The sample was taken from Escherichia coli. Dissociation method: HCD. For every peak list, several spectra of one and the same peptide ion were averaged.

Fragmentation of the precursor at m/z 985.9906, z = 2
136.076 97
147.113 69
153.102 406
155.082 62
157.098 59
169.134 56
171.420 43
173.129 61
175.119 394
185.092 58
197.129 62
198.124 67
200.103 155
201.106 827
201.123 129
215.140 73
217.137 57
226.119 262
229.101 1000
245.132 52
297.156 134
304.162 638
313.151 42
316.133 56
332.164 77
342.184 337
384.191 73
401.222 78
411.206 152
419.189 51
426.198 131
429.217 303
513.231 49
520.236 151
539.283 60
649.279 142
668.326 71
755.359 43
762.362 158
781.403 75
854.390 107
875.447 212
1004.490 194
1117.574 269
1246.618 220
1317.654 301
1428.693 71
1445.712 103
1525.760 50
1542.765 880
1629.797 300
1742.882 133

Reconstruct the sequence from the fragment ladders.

The precursor ion at m/z 985.9906 carries charge 2+, so its neutral mass is 1969.967 Da.

With water plus a proton (19.018) as the starting point, the y ladder from the C-terminus reads:
y1 175.119: +156.101 = R
y2 304.162: +129.043 = E
y3 419.189: +115.027 = D
y4 520.236: +101.047 = T
y5 649.279: +129.043 = E
y6 762.362: +113.083 = L/I
y7 875.447: +113.085 = L/I
y8 1004.490: +129.043 = E
y9 1117.574: +113.084 = L/I
y10 1246.618: +129.044 = E
y11 1317.654: +71.036 = A
y12 1445.712: +128.058 = Q
y13 1542.765: +97.053 = P
y14 1629.797: +87.032 = S
y15 1742.882: +113.085 = L/I
Subtract the last y ion from the whole peptide (MH+): 228.09 = a gap, perhaps D + L/I, or E + V, or M + P, or N + N

b series, N-terminal residue first, counted from a proton (1.007):
b2 229.101: +228.094 = a gap, perhaps D + L/I, or E + V, or M + P, or N + N
b3 342.184: +113.083 = L/I
b4 429.217: +87.033 = S

These steps get as far as {228.094}LSPQAELELLETDER, leaving the gaps open. Read L as L or I.

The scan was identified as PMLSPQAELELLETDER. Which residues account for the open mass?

PM weighs 228.093, for the gap of 228.094.
The peptide's calculated mass is 1969.967 Da.

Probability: 0.99
Explained peaks: 157.10 = SP-CO internal, 173.13 = LS-CO internal, 175.12 = y1, 185.09 = SP internal, 198.12 = PQ-CO internal, 200.10 = QA internal, 201.11 = a2, 201.12 = LS internal, 217.14 = ML-CO internal, 226.12 = PQ internal, 229.10 = b2, 245.13 = ML internal, 297.16 = PQA internal, 304.16 = y2, 313.15 = SPQ internal, 332.16 = MLS internal, 342.18 = b3, 384.19 = SPQA internal, 401.22 = a4, 411.21 = b4-H2O, 419.19 = y3, 426.20 = PQAE internal, 429.22 = b4, 520.24 = y4, 539.28 = PQAEL internal, 649.28 = y5, 668.33 = PQAELE internal, 762.36 = y6, 875.45 = y7, 1004.49 = y8, 1117.57 = y9, 1246.62 = y10, 1317.65 = y11, 1428.69 = y12-NH3, 1445.71 = y12, 1542.77 = y13, 1629.80 = y14, 1742.88 = y15